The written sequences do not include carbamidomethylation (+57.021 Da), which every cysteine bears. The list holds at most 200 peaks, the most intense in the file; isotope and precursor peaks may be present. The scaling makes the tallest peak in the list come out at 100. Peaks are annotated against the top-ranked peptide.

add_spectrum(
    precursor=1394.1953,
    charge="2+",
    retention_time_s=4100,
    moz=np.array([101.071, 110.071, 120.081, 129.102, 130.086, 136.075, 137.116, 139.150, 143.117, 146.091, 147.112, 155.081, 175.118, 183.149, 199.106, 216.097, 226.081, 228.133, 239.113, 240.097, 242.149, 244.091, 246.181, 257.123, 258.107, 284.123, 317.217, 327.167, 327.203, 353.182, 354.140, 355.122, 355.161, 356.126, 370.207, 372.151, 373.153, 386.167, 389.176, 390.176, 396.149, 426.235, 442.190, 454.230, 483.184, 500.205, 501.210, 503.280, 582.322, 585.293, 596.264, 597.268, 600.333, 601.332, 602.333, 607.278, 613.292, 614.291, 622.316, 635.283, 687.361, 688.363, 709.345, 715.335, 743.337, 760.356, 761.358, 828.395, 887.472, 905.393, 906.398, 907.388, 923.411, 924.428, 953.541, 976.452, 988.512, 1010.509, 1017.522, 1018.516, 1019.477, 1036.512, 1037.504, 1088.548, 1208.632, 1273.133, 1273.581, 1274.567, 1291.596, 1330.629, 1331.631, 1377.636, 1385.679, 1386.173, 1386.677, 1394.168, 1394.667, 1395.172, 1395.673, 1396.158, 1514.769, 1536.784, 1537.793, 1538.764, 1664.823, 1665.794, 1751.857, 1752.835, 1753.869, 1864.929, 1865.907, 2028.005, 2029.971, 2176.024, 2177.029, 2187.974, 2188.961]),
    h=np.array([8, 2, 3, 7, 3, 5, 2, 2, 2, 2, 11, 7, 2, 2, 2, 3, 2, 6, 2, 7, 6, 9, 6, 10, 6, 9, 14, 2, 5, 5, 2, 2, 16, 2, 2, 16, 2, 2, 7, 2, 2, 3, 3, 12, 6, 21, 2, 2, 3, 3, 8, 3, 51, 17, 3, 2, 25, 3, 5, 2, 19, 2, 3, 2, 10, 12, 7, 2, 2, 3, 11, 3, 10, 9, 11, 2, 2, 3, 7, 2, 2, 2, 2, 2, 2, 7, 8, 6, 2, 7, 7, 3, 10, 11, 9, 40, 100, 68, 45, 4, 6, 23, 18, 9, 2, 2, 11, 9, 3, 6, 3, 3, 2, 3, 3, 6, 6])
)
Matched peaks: no ion series assigned
Leading candidate: unidentified
Neutral mass: 2786.376 Da

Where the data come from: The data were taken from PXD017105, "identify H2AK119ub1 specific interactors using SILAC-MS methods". Sample: Homo sapiens. The sample: strain: HEK293T; material: nuclear extract pull-down; extract: mononucleosome pull-down, in-gel digest; bait: H2AK119ub1 mononucleosome and unmodified H2A mononucleosome mixed. Digestion of the proteins employed trypsin. Spectra from Q Exactive, fragmentation method HCD.